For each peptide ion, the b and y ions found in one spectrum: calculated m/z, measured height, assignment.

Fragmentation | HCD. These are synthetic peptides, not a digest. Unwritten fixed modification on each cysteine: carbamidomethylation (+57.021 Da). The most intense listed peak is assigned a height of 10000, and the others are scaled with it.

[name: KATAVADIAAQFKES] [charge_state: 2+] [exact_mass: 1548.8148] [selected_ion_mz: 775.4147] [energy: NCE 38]
m/z	Intensity	Ion
106.050	1107	y1
200.139	6465	b2
301.187	3029	b3
363.187	9815	y3
372.224	3965	b4
385.724	949	b8(2+)
421.243	667	b9(2+)
471.293	5451	b5
510.256	4304	y4
542.330	3822	b6
638.314	897	y5
657.357	10000	b7
709.352	2514	y6
770.441	7363	b8
780.389	1814	y7
841.478	5797	b9
893.473	1065	y8
912.515	3971	b10
1040.573	3265	b11
1079.537	1610	y10
1187.642	1131	b12

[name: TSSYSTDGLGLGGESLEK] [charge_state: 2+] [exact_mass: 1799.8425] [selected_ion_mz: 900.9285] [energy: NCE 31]
m/z	Intensity	Ion
147.113	996	y1
189.087	2117	b2
276.119	989	b3
276.155	1475	y2
389.239	760	y3
439.182	454	b4
476.271	3137	y4
605.314	635	y5
638.325	245	y13(2+)
662.336	1510	y6
719.357	6699	y7
742.289	383	b7
832.441	2007	y8
889.463	10000	y9
1002.547	1450	y10
1059.568	5649	y11
1174.595	3186	y12
1275.643	3362	y13
1362.675	3977	y14
1525.738	579	y15
1612.770	341	y16

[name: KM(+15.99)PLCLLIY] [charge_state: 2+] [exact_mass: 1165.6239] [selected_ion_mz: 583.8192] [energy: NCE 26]
m/z	Intensity	Ion
182.081	2306	y1
276.138	273	b2
295.165	2705	y2
323.656	406	b5(2+)
380.198	2617	b6(2+)
408.249	77	y3
436.740	3635	b7(2+)
486.274	283	b4
493.282	957	b8(2+)
646.305	858	b5
681.364	67	y5
759.389	4114	b6
872.473	10000	b7
891.501	212	y7
985.557	2068	b8

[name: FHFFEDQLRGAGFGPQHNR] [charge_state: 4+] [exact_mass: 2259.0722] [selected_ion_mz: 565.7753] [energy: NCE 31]
m/z	Intensity	Ion
175.119	1243	y1
213.614	769	y3(2+)
285.135	10000	b2
289.162	1069	y2
326.170	2634	y5(2+)
354.680	1711	y6(2+)
426.221	3225	y3
428.215	424	y7(2+)
432.203	1887	b3
456.725	377	y8(2+)
479.920	666	y13(3+)
537.256	1266	b14(3+)
554.279	1793	y4
561.277	1333	y15(3+)
598.805	150	y11(2+)
610.299	2671	y16(3+)
651.332	1432	y5
655.347	654	y12(2+)
659.322	2231	y17(3+)
703.336	1689	b12(2+)
705.009	486	y18(3+)
708.354	1212	y6
719.377	2094	y13(2+)
776.890	2654	y14(2+)
805.381	1511	b14(2+)
823.341	194	b6
841.411	5771	y15(2+)
912.443	407	y8
914.945	2247	y16(2+)
988.480	185	y17(2+)
1040.502	145	y10

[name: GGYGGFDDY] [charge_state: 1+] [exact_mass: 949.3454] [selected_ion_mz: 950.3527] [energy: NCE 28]
m/z	Intensity	Ion
115.050	155	b2
182.081	3740	y1
278.114	5742	b3
297.108	8535	y2
335.135	5801	b4
392.156	7705	b5
412.135	5869	y3
539.225	10000	b6
559.203	6650	y4
616.225	3086	y5
654.252	9053	b7
673.246	7539	y6
769.279	9365	b8
836.310	6250	y7
893.331	1094	y8

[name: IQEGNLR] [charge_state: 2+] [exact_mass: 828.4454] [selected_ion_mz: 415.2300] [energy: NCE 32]
m/z	Intensity	Ion
175.119	1833	y1
242.150	1296	b2
288.203	696	y2
358.688	61	y6(2+)
371.193	52	b3
402.246	251	y3
459.267	4050	y4
542.257	56	b5
588.310	10000	y5
716.369	3325	y6